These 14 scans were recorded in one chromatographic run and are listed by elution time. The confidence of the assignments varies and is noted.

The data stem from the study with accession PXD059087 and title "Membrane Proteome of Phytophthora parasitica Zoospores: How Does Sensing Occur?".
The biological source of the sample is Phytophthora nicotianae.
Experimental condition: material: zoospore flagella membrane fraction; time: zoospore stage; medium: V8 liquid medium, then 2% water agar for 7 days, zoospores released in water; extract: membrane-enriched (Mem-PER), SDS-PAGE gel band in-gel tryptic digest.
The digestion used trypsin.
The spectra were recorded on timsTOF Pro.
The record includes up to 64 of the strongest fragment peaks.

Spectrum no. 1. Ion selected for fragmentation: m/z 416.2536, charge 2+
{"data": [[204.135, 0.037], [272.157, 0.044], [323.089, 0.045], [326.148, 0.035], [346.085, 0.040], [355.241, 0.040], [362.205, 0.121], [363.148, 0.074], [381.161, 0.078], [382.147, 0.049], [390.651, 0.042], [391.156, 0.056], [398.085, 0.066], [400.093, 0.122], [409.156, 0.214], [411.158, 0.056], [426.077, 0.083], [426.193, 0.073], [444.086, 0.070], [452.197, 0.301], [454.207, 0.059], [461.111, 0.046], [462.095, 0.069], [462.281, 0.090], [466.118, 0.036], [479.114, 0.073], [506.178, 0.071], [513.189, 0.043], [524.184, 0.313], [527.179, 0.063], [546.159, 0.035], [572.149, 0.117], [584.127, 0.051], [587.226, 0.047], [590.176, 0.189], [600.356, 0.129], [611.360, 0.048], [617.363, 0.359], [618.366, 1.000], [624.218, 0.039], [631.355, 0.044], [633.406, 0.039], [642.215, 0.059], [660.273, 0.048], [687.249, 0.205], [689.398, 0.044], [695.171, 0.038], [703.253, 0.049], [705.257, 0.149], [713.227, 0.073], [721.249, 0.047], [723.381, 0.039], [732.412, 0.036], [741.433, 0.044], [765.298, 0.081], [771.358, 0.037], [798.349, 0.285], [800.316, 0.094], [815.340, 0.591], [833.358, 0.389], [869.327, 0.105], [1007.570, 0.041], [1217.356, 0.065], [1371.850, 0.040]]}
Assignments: 204.135 = y2 +GK; 362.205 = y4 +GT; 617.363 = y7 +GVV; 272.157 = b3 +TIG
Assignment: TIGVVGTGK
Confidence in the match: 90%
Alternative assignments: n/a

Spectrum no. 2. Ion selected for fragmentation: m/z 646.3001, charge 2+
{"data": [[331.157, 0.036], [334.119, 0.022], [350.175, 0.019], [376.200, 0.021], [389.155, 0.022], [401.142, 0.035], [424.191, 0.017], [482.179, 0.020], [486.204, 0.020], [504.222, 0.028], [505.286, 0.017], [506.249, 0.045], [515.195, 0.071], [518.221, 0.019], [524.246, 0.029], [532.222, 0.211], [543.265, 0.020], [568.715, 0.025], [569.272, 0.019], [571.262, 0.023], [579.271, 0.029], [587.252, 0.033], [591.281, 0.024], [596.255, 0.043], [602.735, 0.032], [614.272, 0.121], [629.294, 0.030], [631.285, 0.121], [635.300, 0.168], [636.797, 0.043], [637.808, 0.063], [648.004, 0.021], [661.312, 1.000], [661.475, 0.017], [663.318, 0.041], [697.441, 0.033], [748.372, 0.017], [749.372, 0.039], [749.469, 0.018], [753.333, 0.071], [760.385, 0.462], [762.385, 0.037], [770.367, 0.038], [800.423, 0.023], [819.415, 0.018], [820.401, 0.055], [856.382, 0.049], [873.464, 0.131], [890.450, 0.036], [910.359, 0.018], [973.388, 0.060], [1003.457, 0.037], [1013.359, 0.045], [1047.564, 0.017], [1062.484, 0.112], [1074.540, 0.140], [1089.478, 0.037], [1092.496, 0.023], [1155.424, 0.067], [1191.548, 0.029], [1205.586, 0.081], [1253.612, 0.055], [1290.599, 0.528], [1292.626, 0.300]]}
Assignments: 661.312 = y6; 331.157 = y6++; 760.385 = y7 +V; 873.464 = y8 +I; 1074.540 = y10 +SN; 532.222 = b5; 631.285 = b6 +V; 389.155 = y3-NH3; 515.195 = b5-NH3; 614.272 = b6-NH3; 504.222 = a5
Assignment: GC(cam)SNIVPSAC(cam)AR
Confidence in the match: 90%
Alternative assignments: n/a

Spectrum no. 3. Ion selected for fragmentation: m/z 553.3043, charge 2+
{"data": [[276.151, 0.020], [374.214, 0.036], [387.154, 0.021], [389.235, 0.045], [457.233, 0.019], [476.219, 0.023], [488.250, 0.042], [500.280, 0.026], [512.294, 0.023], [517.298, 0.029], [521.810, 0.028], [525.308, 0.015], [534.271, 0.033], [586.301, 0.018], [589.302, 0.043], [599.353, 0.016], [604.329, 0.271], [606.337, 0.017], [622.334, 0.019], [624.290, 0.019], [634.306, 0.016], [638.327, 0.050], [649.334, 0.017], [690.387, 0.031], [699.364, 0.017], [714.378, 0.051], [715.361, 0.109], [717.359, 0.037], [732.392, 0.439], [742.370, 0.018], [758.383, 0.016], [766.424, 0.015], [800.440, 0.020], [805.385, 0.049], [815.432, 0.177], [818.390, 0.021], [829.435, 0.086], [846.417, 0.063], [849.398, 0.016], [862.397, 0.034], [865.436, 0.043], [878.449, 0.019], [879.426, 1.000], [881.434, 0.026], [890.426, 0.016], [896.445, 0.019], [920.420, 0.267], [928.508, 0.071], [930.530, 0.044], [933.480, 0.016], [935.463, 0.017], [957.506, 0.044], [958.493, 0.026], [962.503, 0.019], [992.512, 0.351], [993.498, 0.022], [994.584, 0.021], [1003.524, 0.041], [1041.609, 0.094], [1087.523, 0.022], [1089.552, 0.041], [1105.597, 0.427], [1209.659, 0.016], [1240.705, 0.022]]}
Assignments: 276.151 = y2 +EK; 389.235 = y3 +L; 517.298 = y4 +Q; 604.329 = y5 +S; 732.392 = y6 +Q; 879.426 = y7 +M(ox); 992.512 = y8 +L; 374.214 = b3 +LLM(ox); 589.302 = b5 +QS; 717.359 = b6 +Q; 500.280 = y4-NH3; 714.378 = y6-H2O; 715.361 = y6-NH3; 815.432 = y7-CH4SO; 862.397 = y7-NH3; 928.508 = y8-CH4SO; 488.250 = y8-NH3++; 1105.597 = prec; 476.219 = int. LM(ox)QS
Assignment: LLM(ox)QSQLEK
Confidence in the match: 99%
Alternative assignments: n/a

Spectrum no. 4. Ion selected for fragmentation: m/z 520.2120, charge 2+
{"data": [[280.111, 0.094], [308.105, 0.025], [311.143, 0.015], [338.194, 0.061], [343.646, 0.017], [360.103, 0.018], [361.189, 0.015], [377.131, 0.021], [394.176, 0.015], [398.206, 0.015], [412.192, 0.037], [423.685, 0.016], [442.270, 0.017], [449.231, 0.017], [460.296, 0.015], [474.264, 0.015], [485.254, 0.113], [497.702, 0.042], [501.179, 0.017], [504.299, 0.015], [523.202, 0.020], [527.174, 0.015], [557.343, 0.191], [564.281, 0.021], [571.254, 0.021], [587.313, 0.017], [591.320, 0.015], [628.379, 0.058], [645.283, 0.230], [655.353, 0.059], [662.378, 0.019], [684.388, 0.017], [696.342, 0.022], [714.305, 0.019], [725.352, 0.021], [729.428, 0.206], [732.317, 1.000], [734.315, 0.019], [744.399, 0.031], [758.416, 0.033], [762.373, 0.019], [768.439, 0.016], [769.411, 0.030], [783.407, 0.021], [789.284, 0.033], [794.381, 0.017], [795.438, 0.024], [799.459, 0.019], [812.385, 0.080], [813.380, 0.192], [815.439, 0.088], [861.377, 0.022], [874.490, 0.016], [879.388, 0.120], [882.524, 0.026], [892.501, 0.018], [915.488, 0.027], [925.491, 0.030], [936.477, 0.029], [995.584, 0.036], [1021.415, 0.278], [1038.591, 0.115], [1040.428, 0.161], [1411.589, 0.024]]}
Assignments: 485.254 = y3 +FYR; 645.283 = y4 +C(cam); 732.317 = y5 +S; 879.388 = y6 +F; 308.105 = b2 +C(cam)F; 714.305 = y5-H2O; 861.377 = y6-H2O; 377.131 = b3-H2O; 280.111 = a2
Assignment: C(cam)FSC(cam)FYR
Confidence in the match: 99%
Alternative assignments: n/a
Likely co-fragmented peptide: FYTAPTAIR, charge 2, m/z 520.29; its peaks: 311.143 = b2; 412.192 = b3; 557.343 = y5; 628.379 = y6; 729.428 = y7

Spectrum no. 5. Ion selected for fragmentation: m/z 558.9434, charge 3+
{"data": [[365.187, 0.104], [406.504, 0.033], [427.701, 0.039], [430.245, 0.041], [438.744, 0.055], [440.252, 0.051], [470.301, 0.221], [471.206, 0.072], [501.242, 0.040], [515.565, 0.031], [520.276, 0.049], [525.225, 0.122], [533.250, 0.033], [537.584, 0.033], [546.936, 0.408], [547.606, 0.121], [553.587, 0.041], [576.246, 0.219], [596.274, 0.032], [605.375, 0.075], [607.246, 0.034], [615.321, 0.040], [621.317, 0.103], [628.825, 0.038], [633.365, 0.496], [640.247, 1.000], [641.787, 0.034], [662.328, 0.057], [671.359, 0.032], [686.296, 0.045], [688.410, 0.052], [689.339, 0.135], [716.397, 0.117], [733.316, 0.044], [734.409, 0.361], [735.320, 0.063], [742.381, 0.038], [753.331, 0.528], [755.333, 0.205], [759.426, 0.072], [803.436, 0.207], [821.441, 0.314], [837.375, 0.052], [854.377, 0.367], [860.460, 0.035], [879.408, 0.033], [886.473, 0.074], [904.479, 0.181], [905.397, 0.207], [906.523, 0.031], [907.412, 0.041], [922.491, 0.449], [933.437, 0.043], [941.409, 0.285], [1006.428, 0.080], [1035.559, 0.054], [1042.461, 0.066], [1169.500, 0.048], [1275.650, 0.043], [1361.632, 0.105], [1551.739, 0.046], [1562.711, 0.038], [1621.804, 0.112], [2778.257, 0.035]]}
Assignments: 365.187 = y3 +AM(ox)K; 525.225 = y4 +C(cam); 640.247 = y5 +D; 753.331 = y6 +L; 854.377 = y7 +T; 941.409 = y8 +S; 471.206 = y8++; 1042.461 = y9 +T; 470.301 = b4; 633.365 = b5 +Y; 734.409 = b6 +T; 821.441 = b7 +S; 922.491 = b8 +T; 1035.559 = b9 +L; 576.246 = y5-CH4SO; 735.320 = y6-H2O; 716.397 = b6-H2O; 803.436 = b7-H2O; 904.479 = b8-H2O
Assignment: KDILYTSTLDC(cam)AM(ox)K
Confidence in the match: 99%
Alternative assignments: n/a

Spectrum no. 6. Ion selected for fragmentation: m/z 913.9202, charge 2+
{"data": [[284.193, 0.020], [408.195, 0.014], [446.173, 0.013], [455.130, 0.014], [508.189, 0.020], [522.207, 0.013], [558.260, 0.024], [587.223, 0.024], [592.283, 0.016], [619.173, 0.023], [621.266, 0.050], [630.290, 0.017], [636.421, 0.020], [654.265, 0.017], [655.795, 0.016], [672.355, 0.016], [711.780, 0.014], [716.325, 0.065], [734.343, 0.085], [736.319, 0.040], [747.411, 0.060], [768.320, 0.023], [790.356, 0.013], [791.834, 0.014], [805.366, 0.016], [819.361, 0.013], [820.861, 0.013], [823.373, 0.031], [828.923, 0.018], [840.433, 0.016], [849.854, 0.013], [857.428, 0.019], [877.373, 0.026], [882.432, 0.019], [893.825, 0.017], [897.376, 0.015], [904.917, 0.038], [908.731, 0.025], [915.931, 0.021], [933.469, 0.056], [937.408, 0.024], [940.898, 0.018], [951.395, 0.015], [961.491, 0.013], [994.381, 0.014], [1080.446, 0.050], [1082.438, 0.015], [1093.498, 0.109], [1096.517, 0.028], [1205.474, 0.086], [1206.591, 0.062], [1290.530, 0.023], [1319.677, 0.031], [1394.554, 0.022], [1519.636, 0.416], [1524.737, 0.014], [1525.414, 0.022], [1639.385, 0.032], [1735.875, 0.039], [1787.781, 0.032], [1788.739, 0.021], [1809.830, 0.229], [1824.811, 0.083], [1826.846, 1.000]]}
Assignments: 747.411 = y8; 933.469 = y10 +GE; 1093.498 = y11 +C(cam); 1206.591 = y12 +L; 1319.677 = y13 +I; 621.266 = b6; 734.343 = b7 +L; 951.395 = b9 +C(cam)G; 1080.446 = b10 +E; 672.355 = y7-H2O; 716.325 = b7-H2O; 904.917 = prec-H2O++; 1826.846 = prec
Assignment: GTM(ox)DSILC(cam)GEGSTANVAK
Confidence in the match: 90%
Alternative assignments: n/a

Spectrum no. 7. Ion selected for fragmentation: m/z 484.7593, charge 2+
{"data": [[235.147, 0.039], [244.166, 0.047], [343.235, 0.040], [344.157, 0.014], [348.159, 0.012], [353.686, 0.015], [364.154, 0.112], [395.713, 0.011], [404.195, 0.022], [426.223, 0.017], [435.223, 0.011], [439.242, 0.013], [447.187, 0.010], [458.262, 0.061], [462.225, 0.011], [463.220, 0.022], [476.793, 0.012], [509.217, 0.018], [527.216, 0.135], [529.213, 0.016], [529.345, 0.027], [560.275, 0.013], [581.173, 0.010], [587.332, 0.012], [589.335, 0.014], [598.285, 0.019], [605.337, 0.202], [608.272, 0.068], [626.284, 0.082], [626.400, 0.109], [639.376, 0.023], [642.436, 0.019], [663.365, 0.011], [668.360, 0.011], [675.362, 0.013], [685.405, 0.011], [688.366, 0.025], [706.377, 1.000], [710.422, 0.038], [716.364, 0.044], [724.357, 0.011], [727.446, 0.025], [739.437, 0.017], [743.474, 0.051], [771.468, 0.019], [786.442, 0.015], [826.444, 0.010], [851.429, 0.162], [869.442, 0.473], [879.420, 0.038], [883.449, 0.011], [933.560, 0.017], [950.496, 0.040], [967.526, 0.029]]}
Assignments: 244.166 = y2 +PK; 343.235 = y3 +V; 458.262 = y4 +D; 706.377 = y6 +TF; 869.442 = y7 +Y; 435.223 = y7++; 626.284 = b5; 688.366 = y6-H2O; 851.429 = y7-H2O; 426.223 = y7-H2O++; 608.272 = b5-H2O; 235.147 = a2; 598.285 = a5; 364.154 = int. TFD; 463.220 = int. TFDV; 527.216 = int. YTFD
Assignment: VYTFDVPK
Confidence in the match: 99%
Alternative assignments: n/a

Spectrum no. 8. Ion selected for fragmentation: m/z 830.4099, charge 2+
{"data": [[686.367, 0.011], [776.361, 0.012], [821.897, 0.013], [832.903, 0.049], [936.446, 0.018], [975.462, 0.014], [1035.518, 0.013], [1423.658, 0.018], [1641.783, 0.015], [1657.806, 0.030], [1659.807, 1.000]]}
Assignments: 975.462 = y8; 821.897 = prec-NH3++; 1659.807 = prec
Assignment: KAIDQEFGSFENFK
Confidence in the match: 60%
Alternative assignments: anything else 40%

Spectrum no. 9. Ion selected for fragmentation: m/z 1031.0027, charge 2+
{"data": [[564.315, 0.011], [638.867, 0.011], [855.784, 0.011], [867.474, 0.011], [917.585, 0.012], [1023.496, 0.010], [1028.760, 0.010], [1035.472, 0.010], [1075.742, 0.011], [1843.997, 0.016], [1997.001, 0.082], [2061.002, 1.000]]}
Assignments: 564.315 = y5; 2061.002 = prec
Assignment: LSEEDISHIM(ox)PTQGFNVK
Confidence in the match: 60%
Alternative assignments: anything else 40%

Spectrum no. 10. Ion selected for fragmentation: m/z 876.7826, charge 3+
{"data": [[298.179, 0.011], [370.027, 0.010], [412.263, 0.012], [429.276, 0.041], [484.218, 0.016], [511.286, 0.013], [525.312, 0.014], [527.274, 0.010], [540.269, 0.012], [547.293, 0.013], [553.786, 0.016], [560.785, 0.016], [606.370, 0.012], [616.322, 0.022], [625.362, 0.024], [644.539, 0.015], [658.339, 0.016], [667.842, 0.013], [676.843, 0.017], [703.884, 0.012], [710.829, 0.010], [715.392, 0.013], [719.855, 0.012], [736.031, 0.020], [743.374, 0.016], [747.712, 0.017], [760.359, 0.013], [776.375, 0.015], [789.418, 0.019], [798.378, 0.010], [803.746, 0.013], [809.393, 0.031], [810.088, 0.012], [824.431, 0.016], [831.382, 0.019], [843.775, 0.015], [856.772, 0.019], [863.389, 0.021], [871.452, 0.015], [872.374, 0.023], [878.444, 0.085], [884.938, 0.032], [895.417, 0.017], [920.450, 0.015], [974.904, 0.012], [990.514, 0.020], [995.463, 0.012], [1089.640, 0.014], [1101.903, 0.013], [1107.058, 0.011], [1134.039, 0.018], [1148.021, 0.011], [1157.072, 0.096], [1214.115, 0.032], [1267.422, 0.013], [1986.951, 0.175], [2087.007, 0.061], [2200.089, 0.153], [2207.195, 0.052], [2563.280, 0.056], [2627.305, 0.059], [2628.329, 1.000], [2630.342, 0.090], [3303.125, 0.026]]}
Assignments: 616.322 = y11++; 884.938 = y16++; 920.450 = y17++ +A; 1986.951 = y18 +M(ox); 2200.089 = y20 +NV; 1157.072 = y21++ +L; 429.276 = b4; 789.418 = b7 +NVM(ox); 412.263 = y8-H2O++; 298.179 = b3-H2O; 525.312 = b5-H2O; 625.362 = b6-NH3; 2628.329 = prec
Assignment: TTLLNVM(ox)AM(ox)GHPVETC(cam)PTIGLNVK
Confidence in the match: 90%
Alternative assignments: n/a

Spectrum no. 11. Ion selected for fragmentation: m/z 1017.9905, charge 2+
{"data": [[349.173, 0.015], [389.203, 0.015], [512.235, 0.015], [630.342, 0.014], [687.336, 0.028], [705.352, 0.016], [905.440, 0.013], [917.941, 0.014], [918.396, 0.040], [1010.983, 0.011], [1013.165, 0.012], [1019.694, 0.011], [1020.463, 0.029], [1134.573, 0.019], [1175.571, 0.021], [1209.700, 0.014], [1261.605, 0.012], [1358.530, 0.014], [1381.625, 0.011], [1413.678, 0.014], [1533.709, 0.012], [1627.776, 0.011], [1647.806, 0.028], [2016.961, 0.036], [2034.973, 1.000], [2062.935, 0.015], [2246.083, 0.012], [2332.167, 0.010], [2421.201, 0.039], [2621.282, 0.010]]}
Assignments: 349.173 = y3 +SDK; 512.235 = y4 +Y; 918.396 = y7 +DQY; 1533.709 = y12; 917.941 = y15++ +STL; 389.203 = b4; 630.342 = b6 +LQ; 905.440 = b8 +QM(ox); 2034.973 = prec
Assignment: LSSTLQQM(ox)VLDQYYSDK
Confidence in the match: 90%
Alternative assignments: n/a

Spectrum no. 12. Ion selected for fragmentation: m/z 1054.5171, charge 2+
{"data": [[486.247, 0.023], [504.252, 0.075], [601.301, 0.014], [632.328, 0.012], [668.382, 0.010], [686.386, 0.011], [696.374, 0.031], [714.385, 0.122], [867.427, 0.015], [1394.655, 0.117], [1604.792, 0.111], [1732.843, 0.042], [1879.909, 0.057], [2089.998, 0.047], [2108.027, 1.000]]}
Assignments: 632.328 = y5; 1394.655 = y12; 1604.792 = y14 +PI; 1732.843 = y15 +Q; 1879.909 = y16 +F; 504.252 = b4; 601.301 = b5 +P; 714.385 = b6 +I; 696.374 = b6-H2O; 686.386 = a6; 2108.027 = prec
Assignment: EVFQPIPDSYNSVEEVQK
Confidence in the match: 90%
Alternative assignments: n/a

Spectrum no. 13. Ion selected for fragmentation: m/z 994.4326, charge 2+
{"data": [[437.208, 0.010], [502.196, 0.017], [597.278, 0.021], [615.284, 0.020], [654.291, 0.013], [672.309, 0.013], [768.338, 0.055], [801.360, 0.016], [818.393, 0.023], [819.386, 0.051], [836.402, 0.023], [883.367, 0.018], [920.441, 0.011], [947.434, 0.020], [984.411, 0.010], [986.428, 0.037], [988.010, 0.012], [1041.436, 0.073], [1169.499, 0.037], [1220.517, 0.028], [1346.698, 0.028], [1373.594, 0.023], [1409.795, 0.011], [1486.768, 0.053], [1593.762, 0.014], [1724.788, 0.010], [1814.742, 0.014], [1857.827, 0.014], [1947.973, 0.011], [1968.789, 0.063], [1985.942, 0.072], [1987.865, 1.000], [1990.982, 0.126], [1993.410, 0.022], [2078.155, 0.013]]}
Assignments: 437.208 = y3 +DFR; 768.338 = y6 +PM(ox)S; 883.367 = y7 +D; 984.411 = y8 +T; 1041.436 = y9 +G; 1169.499 = y10 +Q; 1373.594 = y12 +GF; 502.196 = b4; 615.284 = b5 +I; 672.309 = b6 +G; 819.386 = b7 +F; 947.434 = b8 +Q; 1220.517 = b11 +GTD; 597.278 = b5-H2O; 654.291 = b6-H2O; 801.360 = b7-H2O; 986.428 = b9-H2O; 1987.865 = prec
Assignment: EWGEIGFQGTDPM(ox)SDFR
Confidence in the match: 99%
Alternative assignments: n/a

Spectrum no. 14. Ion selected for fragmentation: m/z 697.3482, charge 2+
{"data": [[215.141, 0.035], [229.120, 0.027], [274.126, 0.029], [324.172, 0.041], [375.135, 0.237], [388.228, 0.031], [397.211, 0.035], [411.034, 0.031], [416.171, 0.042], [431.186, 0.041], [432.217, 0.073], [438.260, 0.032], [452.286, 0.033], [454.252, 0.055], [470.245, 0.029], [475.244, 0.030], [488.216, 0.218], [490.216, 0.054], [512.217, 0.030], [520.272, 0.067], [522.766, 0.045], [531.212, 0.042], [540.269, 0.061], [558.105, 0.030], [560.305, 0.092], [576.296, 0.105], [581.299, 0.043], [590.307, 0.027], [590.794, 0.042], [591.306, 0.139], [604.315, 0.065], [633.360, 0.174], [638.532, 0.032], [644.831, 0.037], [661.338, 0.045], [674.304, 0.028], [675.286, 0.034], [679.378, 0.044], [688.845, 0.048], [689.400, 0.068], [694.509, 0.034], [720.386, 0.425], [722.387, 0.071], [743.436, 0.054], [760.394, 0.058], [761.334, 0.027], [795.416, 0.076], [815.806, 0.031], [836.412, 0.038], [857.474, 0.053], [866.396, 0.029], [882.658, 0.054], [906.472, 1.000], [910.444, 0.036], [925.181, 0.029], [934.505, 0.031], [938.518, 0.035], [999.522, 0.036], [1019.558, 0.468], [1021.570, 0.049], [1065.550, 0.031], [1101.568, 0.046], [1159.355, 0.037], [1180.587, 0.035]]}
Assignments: 520.272 = y6; 633.360 = y7 +L; 720.386 = y8 +S; 906.472 = y9 +W; 1019.558 = y10 +L; 375.135 = b3 +DVC(cam); 488.216 = b4 +L; 674.304 = b5 +W; 761.334 = b6 +S; 581.299 = y11-H2O++
Assignment: DVC(cam)LWSLSTGGAK
Confidence in the match: 90%
Alternative assignments: n/a